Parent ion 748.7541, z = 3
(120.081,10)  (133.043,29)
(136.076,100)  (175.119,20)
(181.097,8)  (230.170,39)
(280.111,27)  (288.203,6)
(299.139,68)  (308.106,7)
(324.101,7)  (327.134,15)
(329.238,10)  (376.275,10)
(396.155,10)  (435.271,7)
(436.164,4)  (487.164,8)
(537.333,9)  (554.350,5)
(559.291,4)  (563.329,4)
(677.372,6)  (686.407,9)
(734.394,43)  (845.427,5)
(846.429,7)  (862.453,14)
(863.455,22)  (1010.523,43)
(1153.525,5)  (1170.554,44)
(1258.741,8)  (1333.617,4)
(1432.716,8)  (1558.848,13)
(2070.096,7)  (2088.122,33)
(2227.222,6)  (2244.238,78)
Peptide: (tmt)-AEELK(tmt)TQANDYFK(tmt) 90%
Modifications: a TMT 6/10/11-plex tag on the N-terminus, a TMT 6/10/11-plex tag on K5 and a TMT 6/10/11-plex tag on K13
Calculated monoisotopic mass: 2243.2406 Da
Precursor error: -0.1 ppm
Intensity explained: 36%
Backbone bonds with an ion: 4 of 12
Peaks accounted for:
(120.081,10)[immonium F]  (133.043,29)[none]
(136.076,100)[immonium Y]  (175.119,20)[none]
(181.097,8)[none]  (230.170,39)[tag ion]
(280.111,27)[none]  (288.203,6)[none]
(299.139,68)[none]  (308.106,7)[none]
(324.101,7)[none]  (327.134,15)[none]
(329.238,10)[none]  (376.275,10)[y_1]
(396.155,10)[none]  (435.271,7)[none]
(436.164,4)[none]  (487.164,8)[none]
(537.333,9)[none]  (554.350,5)[none]
(559.291,4)[b_3]  (563.329,4)[none]
(677.372,6)[none]  (686.407,9)[y_3]
(734.394,43)[none]  (845.427,5)[none]
(846.429,7)[none]  (862.453,14)[none]
(863.455,22)[none]  (1010.523,43)[none]
(1153.525,5)[none]  (1170.554,44)[none]
(1258.741,8)[b_7]  (1333.617,4)[none]
(1432.716,8)[none]  (1558.848,13)[b_10]
(2070.096,7)[none]  (2088.122,33)[none]
(2227.222,6)[none]  (2244.238,78)[prec]

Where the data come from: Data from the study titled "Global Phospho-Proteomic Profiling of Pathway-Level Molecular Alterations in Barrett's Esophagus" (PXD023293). The sample derives from Homo sapiens. The sample: material: esophageal biopsy; multiplexed: Barrett's esophagus, paired adjacent normal and non-Barrett's control biopsies. The proteins were cleaved with trypsin. Spectra were acquired on Q Exactive HF-X. Note that fragments of known charge are reported as if singly charged.